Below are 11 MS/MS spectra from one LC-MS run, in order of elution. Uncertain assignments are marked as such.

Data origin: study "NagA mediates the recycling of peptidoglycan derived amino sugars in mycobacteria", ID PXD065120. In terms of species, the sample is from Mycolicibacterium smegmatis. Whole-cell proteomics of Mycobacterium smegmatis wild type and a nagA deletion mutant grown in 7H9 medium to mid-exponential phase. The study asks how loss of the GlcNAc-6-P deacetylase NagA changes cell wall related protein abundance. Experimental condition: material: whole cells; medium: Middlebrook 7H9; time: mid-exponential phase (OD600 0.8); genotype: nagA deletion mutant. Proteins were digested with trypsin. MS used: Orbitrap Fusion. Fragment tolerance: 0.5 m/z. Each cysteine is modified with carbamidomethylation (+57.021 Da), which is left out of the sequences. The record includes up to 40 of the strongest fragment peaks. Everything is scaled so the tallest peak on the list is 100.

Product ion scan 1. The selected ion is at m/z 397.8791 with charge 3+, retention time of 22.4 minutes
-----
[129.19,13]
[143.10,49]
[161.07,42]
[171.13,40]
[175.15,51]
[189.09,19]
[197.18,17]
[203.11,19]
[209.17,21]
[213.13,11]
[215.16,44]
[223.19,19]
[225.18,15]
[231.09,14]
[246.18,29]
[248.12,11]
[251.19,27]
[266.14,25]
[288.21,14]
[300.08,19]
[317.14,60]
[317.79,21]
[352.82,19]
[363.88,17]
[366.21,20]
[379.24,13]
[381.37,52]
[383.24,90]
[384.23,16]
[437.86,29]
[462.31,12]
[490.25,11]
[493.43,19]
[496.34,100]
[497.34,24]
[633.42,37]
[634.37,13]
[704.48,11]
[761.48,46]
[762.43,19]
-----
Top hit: STELGAHLHAR [99%]
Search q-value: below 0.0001
Stretches of unproven order: S1-T2
Interpreted peaks:
  175.15 y1+
  246.18 y2+
  383.24 y3+
  496.34 y4+
  633.42 y5+
  317.14 y5++
  704.48 y6+
  352.82 y6++
  761.48 y7+
  381.37 y7++
  437.86 y8++
  189.09 b2+
  366.21 y3-NH3+
  493.43 y9-H2O++
  171.13 b2-H2O+
  300.08 b3-H2O+
  161.07 a2+
  384.23 y3+ isotope
  497.34 y4+ isotope
  634.37 y5+ isotope
  762.43 y7+ isotope

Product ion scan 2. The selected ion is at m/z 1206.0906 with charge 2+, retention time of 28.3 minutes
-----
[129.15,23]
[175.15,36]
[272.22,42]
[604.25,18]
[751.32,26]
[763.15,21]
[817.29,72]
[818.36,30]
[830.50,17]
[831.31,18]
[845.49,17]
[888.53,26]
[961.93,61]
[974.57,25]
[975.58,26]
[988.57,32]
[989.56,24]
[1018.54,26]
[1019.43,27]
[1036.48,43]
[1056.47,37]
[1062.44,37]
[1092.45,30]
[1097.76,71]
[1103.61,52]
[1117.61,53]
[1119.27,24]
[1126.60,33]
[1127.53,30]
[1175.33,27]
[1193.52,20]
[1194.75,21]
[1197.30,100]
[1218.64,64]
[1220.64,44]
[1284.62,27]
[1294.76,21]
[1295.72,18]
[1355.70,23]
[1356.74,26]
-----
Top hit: VREFSAAVKDDHPAHFDEAAAK [90%]
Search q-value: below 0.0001
Stretches of unproven order: V1-K9, P13-A14, E18-A20, A21-K22
Interpreted peaks:
  604.25 y6+
  751.32 y7+
  888.53 y8+
  1056.47 y10+
  1193.52 y11+
  988.57 b9+
  1103.61 b10+
  1218.64 b11+
  1355.70 b12+
  961.93 b17++
  1097.76 b20++
  129.15 y1-H2O+
  272.22 y3-NH3+
  1197.30 precursor-H2O++
  989.56 b9+ isotope

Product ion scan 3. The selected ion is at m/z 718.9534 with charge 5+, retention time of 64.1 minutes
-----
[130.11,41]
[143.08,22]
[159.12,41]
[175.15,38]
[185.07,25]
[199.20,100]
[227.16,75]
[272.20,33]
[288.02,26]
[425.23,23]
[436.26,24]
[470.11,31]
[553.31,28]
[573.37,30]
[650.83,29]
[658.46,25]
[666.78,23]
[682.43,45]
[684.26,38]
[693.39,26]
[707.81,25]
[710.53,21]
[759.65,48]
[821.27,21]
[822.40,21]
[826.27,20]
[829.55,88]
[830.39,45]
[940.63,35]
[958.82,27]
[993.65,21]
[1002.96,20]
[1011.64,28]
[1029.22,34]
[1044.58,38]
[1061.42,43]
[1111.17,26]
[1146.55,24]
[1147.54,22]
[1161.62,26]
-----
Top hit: ILVNELAMRPHNSGHWTM(+15.99)DGAVTSQFEQHLR [55%] / ILVNELAM(+15.99)RPHNSGHWTMDGAVTSQFEQHLR [30%]
The site of the modification is ambiguous.
Interpreted peaks (first sequence):
  175.15 y1+
  425.23 y3+
  553.31 y4+
  829.55 y6+
  1044.58 y8+
  658.46 y11++
  227.16 b2+
  759.65 b20+++
  199.20 a2+
  573.37 y9++ or y15-H2O+++
  682.43 y5+ or b6+
  159.12 Imm-W
  830.39 y6+ isotope

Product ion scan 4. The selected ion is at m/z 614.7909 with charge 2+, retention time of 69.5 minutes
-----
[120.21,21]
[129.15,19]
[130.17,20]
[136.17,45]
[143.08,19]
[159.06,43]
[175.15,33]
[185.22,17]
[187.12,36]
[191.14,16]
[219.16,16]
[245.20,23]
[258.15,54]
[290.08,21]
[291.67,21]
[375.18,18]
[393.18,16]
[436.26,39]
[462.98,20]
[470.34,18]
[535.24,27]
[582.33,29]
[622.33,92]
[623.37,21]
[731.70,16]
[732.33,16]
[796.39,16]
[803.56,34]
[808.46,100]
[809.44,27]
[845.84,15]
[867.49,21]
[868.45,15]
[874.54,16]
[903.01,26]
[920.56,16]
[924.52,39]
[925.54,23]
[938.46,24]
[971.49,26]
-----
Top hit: ADAYWSVGGFR [99%]
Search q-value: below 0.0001
Stretches of unproven order: A1-D2, G8-F10
Interpreted peaks:
  175.15 y1+
  436.26 y4+
  535.24 y5+
  622.33 y6+
  808.46 y7+
  971.49 y8+
  187.12 b2+
  258.15 b3+
  393.18 a4+
  120.21 Imm-F
  136.17 Imm-Y
  623.37 y6+ isotope
  809.44 y7+ isotope

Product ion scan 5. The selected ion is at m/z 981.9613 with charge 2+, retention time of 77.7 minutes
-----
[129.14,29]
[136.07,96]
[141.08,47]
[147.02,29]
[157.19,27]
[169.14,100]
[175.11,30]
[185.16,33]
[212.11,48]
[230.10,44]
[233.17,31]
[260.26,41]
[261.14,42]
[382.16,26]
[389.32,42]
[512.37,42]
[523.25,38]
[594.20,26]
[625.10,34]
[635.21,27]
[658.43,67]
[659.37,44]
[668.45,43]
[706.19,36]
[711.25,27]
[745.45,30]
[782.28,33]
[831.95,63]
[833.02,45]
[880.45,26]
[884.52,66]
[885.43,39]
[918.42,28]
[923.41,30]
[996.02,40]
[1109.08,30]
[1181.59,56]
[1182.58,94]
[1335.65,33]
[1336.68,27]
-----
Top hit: APYFDGMPAEPEPVSDIK [90%]
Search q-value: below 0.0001
Stretches of unproven order: A1-P2, Y3-D5, G6-M7, P8-E10, P11-E12, P13-D16
Interpreted peaks:
  147.02 y1+
  260.26 y2+
  658.43 y6+
  884.52 y8+
  1181.59 y11+
  169.14 b2+
  594.20 b5+
  782.28 b7+
  129.14 y1-H2O+
  141.08 a2+
  136.07 Imm-Y
  885.43 y8+ isotope

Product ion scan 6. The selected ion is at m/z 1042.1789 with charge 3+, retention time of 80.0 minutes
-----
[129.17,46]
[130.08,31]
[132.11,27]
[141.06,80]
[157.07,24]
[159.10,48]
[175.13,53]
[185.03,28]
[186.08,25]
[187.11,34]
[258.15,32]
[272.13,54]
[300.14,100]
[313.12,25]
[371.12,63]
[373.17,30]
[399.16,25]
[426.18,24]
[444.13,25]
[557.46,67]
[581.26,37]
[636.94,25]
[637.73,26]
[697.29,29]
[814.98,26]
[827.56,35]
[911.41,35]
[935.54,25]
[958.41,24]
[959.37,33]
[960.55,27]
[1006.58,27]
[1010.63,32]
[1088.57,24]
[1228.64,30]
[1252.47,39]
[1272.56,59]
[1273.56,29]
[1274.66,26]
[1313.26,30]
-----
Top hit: IWADALEANKDEAIAIQGQEVYDRYDK [90%]
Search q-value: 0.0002
Stretches of unproven order: I1-W2, D4-Q17, G18-E20, V21-D23, R24-K27
Interpreted peaks:
  581.26 y4+
  958.41 y7+
  1272.56 y10+
  636.94 y10++
  300.14 b2+
  371.12 b3+
  129.17 y1-H2O+
  1010.63 b19-H2O++
  272.13 a2+
  159.10 Imm-W
  1273.56 y10+ isotope

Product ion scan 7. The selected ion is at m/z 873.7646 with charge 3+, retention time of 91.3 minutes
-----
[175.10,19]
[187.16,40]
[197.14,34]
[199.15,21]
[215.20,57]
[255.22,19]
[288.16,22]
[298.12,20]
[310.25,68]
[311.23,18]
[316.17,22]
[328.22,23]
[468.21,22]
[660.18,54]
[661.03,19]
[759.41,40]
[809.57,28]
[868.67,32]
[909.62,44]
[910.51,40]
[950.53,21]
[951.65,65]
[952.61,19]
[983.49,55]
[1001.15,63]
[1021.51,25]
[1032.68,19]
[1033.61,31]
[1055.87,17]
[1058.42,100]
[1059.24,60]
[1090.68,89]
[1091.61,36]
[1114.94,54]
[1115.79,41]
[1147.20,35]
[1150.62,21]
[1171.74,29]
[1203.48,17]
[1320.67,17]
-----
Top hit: LTILDVM(+15.99)AEAIDRPDEMSPYAPR [90%]
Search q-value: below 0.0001
Stretches of unproven order: L1-T2, L4-D5, V6-M7, A8-E9, A10-D12, R13-D15, E16-P22
Interpreted peaks:
  175.10 y1+
  950.53 y8+
  660.18 y11++
  809.57 y14++
  909.62 y16++
  1032.68 y18++
  1203.48 y21++
  215.20 b2+
  328.22 b3+
  255.22 y2-NH3+
  197.14 b2-H2O+
  310.25 b3-H2O+
  187.16 a2+

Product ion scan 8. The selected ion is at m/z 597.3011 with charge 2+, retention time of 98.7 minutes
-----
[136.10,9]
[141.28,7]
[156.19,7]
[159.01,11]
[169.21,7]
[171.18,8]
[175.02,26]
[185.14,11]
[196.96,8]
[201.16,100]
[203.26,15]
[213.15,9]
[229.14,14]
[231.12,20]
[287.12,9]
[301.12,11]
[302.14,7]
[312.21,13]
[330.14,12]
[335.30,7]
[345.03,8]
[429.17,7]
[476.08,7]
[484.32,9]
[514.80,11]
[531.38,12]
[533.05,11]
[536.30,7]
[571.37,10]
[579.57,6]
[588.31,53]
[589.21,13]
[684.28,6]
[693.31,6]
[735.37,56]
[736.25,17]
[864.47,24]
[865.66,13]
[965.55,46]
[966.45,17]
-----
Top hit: DITEFGGWLR [99%]
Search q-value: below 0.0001
Stretches of unproven order: D1-I2, F5-G6, G7-L9
Interpreted peaks:
  175.02 y1+
  531.38 y4+
  735.37 y6+
  864.47 y7+
  965.55 y8+
  229.14 b2+
  330.14 b3+
  571.37 y5-NH3+
  312.21 b3-H2O+
  201.16 a2+
  159.01 Imm-W
  736.25 y6+ isotope
  865.66 y7+ isotope
  966.45 y8+ isotope

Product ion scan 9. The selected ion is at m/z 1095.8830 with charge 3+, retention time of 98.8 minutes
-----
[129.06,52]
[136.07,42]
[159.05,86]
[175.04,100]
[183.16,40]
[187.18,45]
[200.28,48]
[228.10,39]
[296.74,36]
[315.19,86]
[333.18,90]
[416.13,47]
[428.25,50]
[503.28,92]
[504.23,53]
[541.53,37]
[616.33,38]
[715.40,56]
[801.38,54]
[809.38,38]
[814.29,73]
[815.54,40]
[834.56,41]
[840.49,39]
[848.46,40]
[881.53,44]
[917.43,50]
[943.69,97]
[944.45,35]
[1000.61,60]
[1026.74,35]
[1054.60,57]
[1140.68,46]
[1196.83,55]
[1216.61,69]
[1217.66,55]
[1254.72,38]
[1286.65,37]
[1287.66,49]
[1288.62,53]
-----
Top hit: YDHPQSVGAVGSTGTTAANALASEADVVIGIGTR [90%]
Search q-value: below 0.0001
Stretches of unproven order: Y1-H3, P4-V10, G11-A20, S23-E24, A25-V27, G30-I31, G32-T33
Interpreted peaks:
  175.04 y1+
  333.18 y3+
  503.28 y5+
  616.33 y6+
  715.40 y7+
  1000.61 y10+
  1216.61 y12+
  1287.66 y13+
  416.13 b3+
  1054.60 b10+
  943.69 b20++
  809.38 b7-H2O+
  136.07 Imm-Y
  1217.66 y12+ isotope

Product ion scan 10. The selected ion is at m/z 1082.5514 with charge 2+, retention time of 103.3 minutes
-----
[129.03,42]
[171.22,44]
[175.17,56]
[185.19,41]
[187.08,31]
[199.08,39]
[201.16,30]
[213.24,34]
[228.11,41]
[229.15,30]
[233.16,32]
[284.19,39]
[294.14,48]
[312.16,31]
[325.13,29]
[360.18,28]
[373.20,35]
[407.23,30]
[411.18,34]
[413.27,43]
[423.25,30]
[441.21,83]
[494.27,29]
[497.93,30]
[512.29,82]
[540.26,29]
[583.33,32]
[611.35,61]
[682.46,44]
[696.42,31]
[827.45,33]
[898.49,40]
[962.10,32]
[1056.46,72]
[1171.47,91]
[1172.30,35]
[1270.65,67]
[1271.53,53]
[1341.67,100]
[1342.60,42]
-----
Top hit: VLPTLEAVAVDSAAGSFETMR [99%]
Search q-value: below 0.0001
Stretches of unproven order: V1-L2, P3-T4, L5-V8, S12-A13, G15-E18, T19-M20
Interpreted peaks:
  175.17 y1+
  407.23 y3+
  827.45 y7+
  898.49 y8+
  1056.46 y10+
  1171.47 y11+
  1270.65 y12+
  1341.67 y13+
  213.24 b2+
  411.18 b4+
  185.19 a2+
  1172.30 y11+ isotope
  1271.53 y12+ isotope
  1342.60 y13+ isotope

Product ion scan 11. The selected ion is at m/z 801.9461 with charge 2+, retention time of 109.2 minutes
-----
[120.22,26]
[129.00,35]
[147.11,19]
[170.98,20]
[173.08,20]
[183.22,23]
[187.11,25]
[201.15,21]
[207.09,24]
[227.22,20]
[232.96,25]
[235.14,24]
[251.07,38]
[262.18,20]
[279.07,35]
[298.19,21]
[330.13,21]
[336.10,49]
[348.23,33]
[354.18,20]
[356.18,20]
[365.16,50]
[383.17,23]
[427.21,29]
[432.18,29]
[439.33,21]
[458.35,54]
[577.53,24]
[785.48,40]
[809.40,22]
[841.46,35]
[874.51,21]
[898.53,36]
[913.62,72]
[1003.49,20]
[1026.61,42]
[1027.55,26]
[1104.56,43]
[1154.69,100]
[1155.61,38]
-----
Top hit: DYGIGAQILVDLGIR [99%]
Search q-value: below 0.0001
Stretches of unproven order: D1-Y2, G5-A6, L9-D11, L12-R15
Interpreted peaks:
  458.35 y4+
  785.48 y7+
  898.53 y8+
  1026.61 y9+
  1154.69 y11+
  279.07 b2+
  336.10 b3+
  432.18 b4-NH3+
  251.07 a2+
  1027.55 y9+ isotope
  1155.61 y11+ isotope